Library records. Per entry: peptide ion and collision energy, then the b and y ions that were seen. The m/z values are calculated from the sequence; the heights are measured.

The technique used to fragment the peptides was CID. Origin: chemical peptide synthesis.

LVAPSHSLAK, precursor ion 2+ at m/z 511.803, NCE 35
picco 213.160 int. 18 = b2
picco 284.197 int. 10 = b3
picco 321.682 int. 1 = y6(2+)
picco 370.208 int. 15 = y7(2+)
picco 405.727 int. 100 = y8(2+)
picco 418.266 int. 1 = y4
picco 455.261 int. 7 = y9(2+)
picco 555.325 int. 1 = y5
picco 642.357 int. 3 = y6
picco 739.410 int. 55 = y7
picco 810.447 int. 43 = y8
picco 876.494 int. 3 = b9
picco 909.515 int. 1 = y9

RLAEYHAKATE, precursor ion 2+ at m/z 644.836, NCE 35
picco 249.108 int. 1 = y2
picco 341.230 int. 2 = b3
picco 385.701 int. 25 = b6(2+)
picco 421.219 int. 26 = b7(2+)
picco 448.240 int. 19 = y4
picco 470.272 int. 22 = b4
picco 485.267 int. 86 = b8(2+)
picco 519.277 int. 20 = y5
picco 520.785 int. 100 = b9(2+)
picco 566.785 int. 6 = y10(2+)
picco 571.309 int. 56 = b10(2+)
picco 633.336 int. 11 = b5
picco 656.336 int. 4 = y6
picco 770.394 int. 35 = b6
picco 819.400 int. 12 = y7
picco 841.432 int. 43 = b7
picco 969.526 int. 10 = b8
picco 1040.564 int. 4 = b9
picco 1132.563 int. 1 = y10

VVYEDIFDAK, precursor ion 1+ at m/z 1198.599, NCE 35
picco 480.245 int. 72 = y4
picco 491.250 int. 31 = b4
picco 593.329 int. 100 = y5
picco 606.277 int. 61 = b5
picco 708.356 int. 57 = y6
picco 719.361 int. 82 = b6
picco 837.399 int. 42 = y7
picco 866.429 int. 46 = b7
picco 981.456 int. 84 = b8
picco 1000.462 int. 99 = y8
picco 1052.494 int. 33 = b9
picco 1099.531 int. 5 = y9

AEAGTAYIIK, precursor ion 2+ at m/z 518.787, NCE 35
picco 201.087 int. 37 = b2
picco 260.197 int. 8 = y2
picco 272.124 int. 12 = b3
picco 329.146 int. 3 = b4
picco 354.718 int. 2 = y6(2+)
picco 373.281 int. 7 = y3
picco 418.747 int. 5 = y8(2+)
picco 430.193 int. 6 = b5
picco 483.269 int. 8 = y9(2+)
picco 501.230 int. 15 = b6
picco 536.344 int. 12 = y4
picco 607.381 int. 19 = y5
picco 664.294 int. 3 = b7
picco 708.429 int. 14 = y6
picco 765.451 int. 34 = y7
picco 777.378 int. 9 = b8
picco 836.488 int. 100 = y8
picco 890.462 int. 9 = b9

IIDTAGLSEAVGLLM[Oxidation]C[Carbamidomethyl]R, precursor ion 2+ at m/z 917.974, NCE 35
picco 335.150 int. 6 = y2
picco 482.185 int. 24 = y3
picco 514.287 int. 3 = b5
picco 532.765 int. 2 = y9(2+)
picco 571.309 int. 5 = b6
picco 595.269 int. 34 = y4
picco 684.393 int. 11 = b7
picco 708.353 int. 18 = y5
picco 747.376 int. 2 = y14(2+)
picco 765.375 int. 100 = y6
picco 771.425 int. 5 = b8
picco 804.890 int. 3 = y15(2+)
picco 864.443 int. 28 = y7
picco 900.467 int. 11 = b9
picco 935.480 int. 19 = y8
picco 971.504 int. 13 = b10
picco 1064.523 int. 14 = y9
picco 1070.573 int. 36 = b11
picco 1127.594 int. 11 = b12
picco 1151.555 int. 35 = y10
picco 1240.678 int. 19 = b13
picco 1264.639 int. 5 = y11
picco 1321.660 int. 15 = y12
picco 1353.762 int. 15 = b14
picco 1392.697 int. 3 = y13
picco 1500.798 int. 5 = b15
picco 1608.772 int. 1 = y15
picco 1660.828 int. 1 = b16

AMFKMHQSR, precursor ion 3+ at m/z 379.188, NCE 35
picco 175.119 int. 14 = y1
picco 203.085 int. 7 = b2
picco 262.151 int. 3 = y2
picco 329.658 int. 3 = y5(2+)
picco 350.153 int. 2 = b3
picco 373.677 int. 9 = b6(2+)
picco 390.210 int. 6 = y3
picco 393.706 int. 7 = y6(2+)
picco 437.707 int. 1 = b7(2+)
picco 467.240 int. 100 = y7(2+)
picco 527.268 int. 3 = y4
picco 532.760 int. 12 = y8(2+)
picco 658.309 int. 6 = y5

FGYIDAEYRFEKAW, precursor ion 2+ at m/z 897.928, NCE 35
picco 368.160 int. 7 = b3
picco 404.229 int. 3 = y3
picco 481.245 int. 1 = b4
picco 533.272 int. 1 = y4
picco 596.271 int. 6 = b5
picco 600.296 int. 2 = y9(2+)
picco 657.809 int. 2 = y10(2+)
picco 680.340 int. 3 = y5
picco 696.317 int. 2 = b11(2+)
picco 714.351 int. 6 = y11(2+)
picco 760.364 int. 9 = b12(2+)
picco 796.351 int. 100 = b7
picco 824.394 int. 3 = y13(2+)
picco 836.441 int. 7 = y6
picco 999.505 int. 15 = y7
picco 1115.516 int. 10 = b9
picco 1128.547 int. 9 = y8
picco 1199.584 int. 19 = y9
picco 1262.584 int. 5 = b10
picco 1314.611 int. 16 = y10
picco 1391.627 int. 24 = b11
picco 1427.695 int. 3 = y11
picco 1519.722 int. 5 = b12

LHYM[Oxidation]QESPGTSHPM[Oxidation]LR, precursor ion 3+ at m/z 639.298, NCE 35
picco 251.150 int. 23 = b2
picco 335.179 int. 2 = y5(2+)
picco 378.695 int. 2 = y6(2+)
picco 414.214 int. 11 = b3
picco 429.219 int. 2 = y7(2+)
picco 435.238 int. 1 = y3
picco 453.195 int. 2 = b7(2+)
picco 457.729 int. 3 = y8(2+)
picco 506.256 int. 15 = y9(2+)
picco 532.291 int. 27 = y4
picco 549.772 int. 14 = y10(2+)
picco 561.249 int. 4 = b4
picco 580.756 int. 10 = b10(2+)
picco 614.293 int. 6 = y11(2+)
picco 624.272 int. 4 = b11(2+)
picco 669.350 int. 18 = y5
picco 678.322 int. 9 = y12(2+)
picco 689.308 int. 2 = b5
picco 692.801 int. 12 = b12(2+)
picco 751.840 int. 17 = y13(2+)
picco 756.382 int. 6 = y6
picco 818.350 int. 6 = b6
picco 833.372 int. 100 = y14(2+)
picco 857.430 int. 3 = y7
picco 871.387 int. 2 = b15(2+)
picco 905.382 int. 12 = b7
picco 914.451 int. 4 = y8
picco 1002.435 int. 2 = b8
picco 1011.504 int. 7 = y9
picco 1059.456 int. 1 = b9
picco 1098.536 int. 2 = y10
picco 1247.536 int. 2 = b11

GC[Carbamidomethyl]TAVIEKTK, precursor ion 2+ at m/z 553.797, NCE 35
picco 218.059 int. 16 = b2
picco 248.160 int. 11 = y2
picco 319.107 int. 8 = b3
picco 359.229 int. 8 = y6(2+)
picco 376.255 int. 24 = y3
picco 390.144 int. 11 = b4
picco 394.747 int. 8 = y7(2+)
picco 430.221 int. 5 = b8(2+)
picco 445.271 int. 45 = y8(2+)
picco 480.745 int. 13 = b9(2+)
picco 489.213 int. 45 = b5
picco 505.298 int. 61 = y4
picco 525.287 int. 63 = y9(2+)
picco 602.297 int. 13 = b6
picco 618.382 int. 100 = y5
picco 717.451 int. 76 = y6
picco 731.339 int. 16 = b7
picco 788.488 int. 71 = y7
picco 859.434 int. 11 = b8
picco 889.535 int. 68 = y8
picco 960.482 int. 26 = b9

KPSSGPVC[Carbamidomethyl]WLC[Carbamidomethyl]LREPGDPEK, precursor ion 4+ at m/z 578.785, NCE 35
picco 276.155 int. 5 = y2
picco 277.650 int. 8 = b6(2+)
picco 313.187 int. 9 = b3
picco 327.184 int. 5 = b7(2+)
picco 373.208 int. 7 = y3
picco 400.219 int. 2 = b4
picco 407.200 int. 20 = b8(2+)
picco 438.555 int. 8 = y11(3+)
picco 457.241 int. 7 = b5
picco 464.230 int. 4 = y8(2+)
picco 488.235 int. 3 = y4
picco 500.239 int. 11 = b9(2+)
picco 500.582 int. 21 = y12(3+)
picco 514.595 int. 9 = b13(3+)
picco 520.772 int. 7 = y9(2+)
picco 545.257 int. 2 = y5
picco 554.293 int. 37 = b6
picco 556.781 int. 8 = b10(2+)
picco 557.610 int. 18 = b14(3+)
picco 600.788 int. 41 = y10(2+)
picco 619.299 int. 2 = y15(3+)
picco 636.797 int. 1 = b11(2+)
picco 638.306 int. 1 = y16(3+)
picco 642.309 int. 8 = y6
picco 647.310 int. 4 = b17(3+)
picco 653.362 int. 16 = b7
picco 657.330 int. 43 = y11(2+)
picco 667.317 int. 8 = y17(3+)
picco 693.339 int. 2 = b12(2+)
picco 696.328 int. 2 = y18(3+)
picco 722.675 int. 2 = b19(3+)
picco 728.679 int. 3 = y19(3+)
picco 750.369 int. 100 = y12(2+)
picco 771.352 int. 3 = y7
picco 813.392 int. 5 = b8
picco 830.385 int. 32 = y13(2+)
picco 835.911 int. 2 = b14(2+)
picco 879.919 int. 1 = y14(2+)
picco 912.948 int. 3 = b16(2+)
picco 999.472 int. 2 = b9
picco 1000.472 int. 1 = y17(2+)

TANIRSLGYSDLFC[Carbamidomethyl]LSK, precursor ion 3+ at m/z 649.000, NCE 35
picco 234.145 int. 8 = y2
picco 287.135 int. 3 = b3
picco 327.668 int. 2 = y5(2+)
picco 347.229 int. 8 = y3
picco 378.722 int. 4 = b7(2+)
picco 384.210 int. 7 = y6(2+)
picco 400.219 int. 4 = b4
picco 407.233 int. 3 = b8(2+)
picco 441.723 int. 4 = y7(2+)
picco 485.239 int. 14 = y8(2+)
picco 488.764 int. 5 = b9(2+)
picco 507.260 int. 25 = y4
picco 532.280 int. 21 = b10(2+)
picco 556.320 int. 18 = b5
picco 566.771 int. 14 = y9(2+)
picco 589.794 int. 28 = b11(2+)
picco 595.282 int. 15 = y10(2+)
picco 643.352 int. 19 = b6
picco 654.328 int. 19 = y5
picco 695.340 int. 6 = y12(2+)
picco 719.870 int. 12 = b13(2+)
picco 756.436 int. 16 = b7
picco 767.412 int. 17 = y6
picco 773.390 int. 17 = y13(2+)
picco 799.885 int. 10 = b14(2+)
picco 813.458 int. 11 = b8
picco 829.932 int. 13 = y14(2+)
picco 856.427 int. 30 = b15(2+)
picco 882.439 int. 25 = y7
picco 886.954 int. 100 = y15(2+)
picco 899.943 int. 44 = b16(2+)
picco 922.472 int. 5 = y16(2+)
picco 969.471 int. 21 = y8
picco 976.521 int. 15 = b9
picco 1063.553 int. 3 = b10
picco 1132.534 int. 4 = y9
picco 1178.580 int. 4 = b11
picco 1189.556 int. 6 = y10

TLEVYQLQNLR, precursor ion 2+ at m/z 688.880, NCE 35
picco 215.139 int. 12 = b2
picco 288.203 int. 13 = y2
picco 344.182 int. 25 = b3
picco 402.246 int. 44 = y3
picco 443.250 int. 27 = b4
picco 467.759 int. 6 = y7(2+)
picco 517.293 int. 2 = y8(2+)
picco 530.305 int. 63 = y4
picco 581.814 int. 31 = y9(2+)
picco 606.313 int. 15 = b5
picco 638.356 int. 2 = y10(2+)
picco 643.389 int. 54 = y5
picco 734.372 int. 16 = b6
picco 771.447 int. 52 = y6
picco 847.456 int. 28 = b7
picco 934.510 int. 100 = y7
picco 975.515 int. 20 = b8
picco 1033.579 int. 37 = y8
picco 1089.557 int. 11 = b9
picco 1162.621 int. 30 = y9
picco 1202.642 int. 12 = b10

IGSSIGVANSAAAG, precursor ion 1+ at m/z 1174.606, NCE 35
picco 515.282 int. 3 = b6
picco 561.263 int. 12 = y7
picco 614.351 int. 8 = b7
picco 660.331 int. 4 = y8
picco 685.388 int. 10 = b8
picco 717.353 int. 21 = y9
picco 799.431 int. 13 = b9
picco 830.437 int. 14 = y10
picco 886.463 int. 17 = b10
picco 917.469 int. 8 = y11
picco 957.500 int. 31 = b11
picco 1004.501 int. 9 = y12
picco 1028.537 int. 56 = b12
picco 1061.522 int. 4 = y13
picco 1099.574 int. 100 = b13